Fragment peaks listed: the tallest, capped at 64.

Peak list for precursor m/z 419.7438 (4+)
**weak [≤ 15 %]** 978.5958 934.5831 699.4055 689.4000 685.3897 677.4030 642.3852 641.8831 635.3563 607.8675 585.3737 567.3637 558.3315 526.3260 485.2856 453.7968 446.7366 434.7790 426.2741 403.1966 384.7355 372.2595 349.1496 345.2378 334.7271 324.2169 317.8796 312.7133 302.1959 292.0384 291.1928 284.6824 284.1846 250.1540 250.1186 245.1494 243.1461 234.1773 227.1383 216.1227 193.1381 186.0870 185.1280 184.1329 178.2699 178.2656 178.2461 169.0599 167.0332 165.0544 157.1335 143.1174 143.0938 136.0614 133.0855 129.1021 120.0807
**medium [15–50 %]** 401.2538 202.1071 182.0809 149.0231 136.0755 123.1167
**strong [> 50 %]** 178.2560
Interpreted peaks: 182.0809 y1, 978.5958 y9, 558.3315 y10++, 607.8675 y11++, 689.4000 y12++, 185.1280 b2, 157.1335 a2, 136.0755 immonium Y
Match: LANYVHSKGLKLGIY
ID confidence: 90%
Could also be: none in contention
Mods: none
Formula: C79H126N20O20
Precursor mass error: +0.2 ppm
Explained intensity: 11%
Backbone bonds with an ion: 6 of 14
Species: Homo sapiens
Order not shown by the fragments: L1-A2, S7-I14

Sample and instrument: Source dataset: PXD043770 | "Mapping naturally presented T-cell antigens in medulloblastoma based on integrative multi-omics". The sample was obtained from Homo sapiens. Sample conditions: material: brain tumor tissue; clinical group: medulloblastoma; extract: HLA class II immunoprecipitation (Tü39 and L243). A protease was not used on the sample before the peptides were measured. Acquisition details: instrument Orbitrap Fusion Lumos, fragmentation HCD.